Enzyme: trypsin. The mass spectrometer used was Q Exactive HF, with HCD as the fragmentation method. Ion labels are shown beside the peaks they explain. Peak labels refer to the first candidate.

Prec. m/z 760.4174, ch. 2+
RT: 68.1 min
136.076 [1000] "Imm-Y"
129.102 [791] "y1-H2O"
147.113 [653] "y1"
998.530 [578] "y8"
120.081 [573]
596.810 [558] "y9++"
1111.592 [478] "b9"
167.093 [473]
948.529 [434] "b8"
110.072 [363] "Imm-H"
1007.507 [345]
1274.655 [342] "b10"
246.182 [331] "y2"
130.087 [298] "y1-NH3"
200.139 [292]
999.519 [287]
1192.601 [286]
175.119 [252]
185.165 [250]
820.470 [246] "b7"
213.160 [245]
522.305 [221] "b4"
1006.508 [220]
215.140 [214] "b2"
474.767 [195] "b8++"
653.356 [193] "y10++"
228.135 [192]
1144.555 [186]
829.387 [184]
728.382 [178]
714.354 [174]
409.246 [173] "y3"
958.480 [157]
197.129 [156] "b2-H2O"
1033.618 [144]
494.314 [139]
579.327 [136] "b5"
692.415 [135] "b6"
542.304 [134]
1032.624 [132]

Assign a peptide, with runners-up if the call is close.
LTLH[Carbamidomethyl]GLQQYYVK
Confidence: fairly high, 90%

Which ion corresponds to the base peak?
At m/z 136.076 the ion is Imm-Y, which denotes the immonium ion of tyrosine.

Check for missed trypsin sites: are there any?
None.